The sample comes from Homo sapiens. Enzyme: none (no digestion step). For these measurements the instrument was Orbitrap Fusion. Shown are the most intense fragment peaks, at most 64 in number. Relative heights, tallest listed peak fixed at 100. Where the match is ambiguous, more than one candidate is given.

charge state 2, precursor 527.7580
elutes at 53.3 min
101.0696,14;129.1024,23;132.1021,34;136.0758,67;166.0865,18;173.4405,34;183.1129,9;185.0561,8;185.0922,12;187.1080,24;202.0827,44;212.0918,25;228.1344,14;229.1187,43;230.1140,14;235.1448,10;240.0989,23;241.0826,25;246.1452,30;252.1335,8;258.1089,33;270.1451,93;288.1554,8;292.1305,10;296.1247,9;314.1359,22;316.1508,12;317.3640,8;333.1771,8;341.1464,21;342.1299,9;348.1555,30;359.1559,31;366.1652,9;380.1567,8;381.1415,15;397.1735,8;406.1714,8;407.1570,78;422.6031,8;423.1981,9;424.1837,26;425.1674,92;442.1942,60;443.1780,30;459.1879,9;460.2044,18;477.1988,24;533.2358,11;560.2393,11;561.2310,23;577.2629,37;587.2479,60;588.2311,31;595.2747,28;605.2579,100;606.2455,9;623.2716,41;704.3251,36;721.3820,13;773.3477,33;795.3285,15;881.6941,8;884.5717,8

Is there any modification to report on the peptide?
No modifications to list.

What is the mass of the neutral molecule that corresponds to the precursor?
Computed: 1053.501 Da. Method: (m/z − 1.00728) × 2.

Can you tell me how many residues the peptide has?
A total of 9 residues.

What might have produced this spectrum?
QETTYVSNL [99%]

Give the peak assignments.
mz,ion
132.1021,y1
246.1452,y2
333.1771,y3
258.1089,b2
359.1559,b3
460.2044,b4
623.2716,b5
228.1344,y2-H2O
229.1187,y2-NH3
316.1508,y3-NH3
240.0989,b2-H2O
241.0826,b2-NH3
341.1464,b3-H2O
342.1299,b3-NH3
442.1942,b4-H2O
443.1780,b4-NH3
605.2579,b5-H2O
606.2455,b5-NH3
704.3251,b6-H2O
101.0696,a1
230.1140,a2
595.2747,a5
187.1080,int(VS)
202.0827,int(SN)
348.1555,int(TTY-H2O)
366.1652,int(TTY)
136.0758,Imm-Y

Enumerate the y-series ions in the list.
y1, y2 and y3.

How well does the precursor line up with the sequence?
The m/z should be 527.7562 in theory, so the error is +3.4 ppm.

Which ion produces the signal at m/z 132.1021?
m/z 132.1021 represents y1, namely the last residue (L), charge 1+.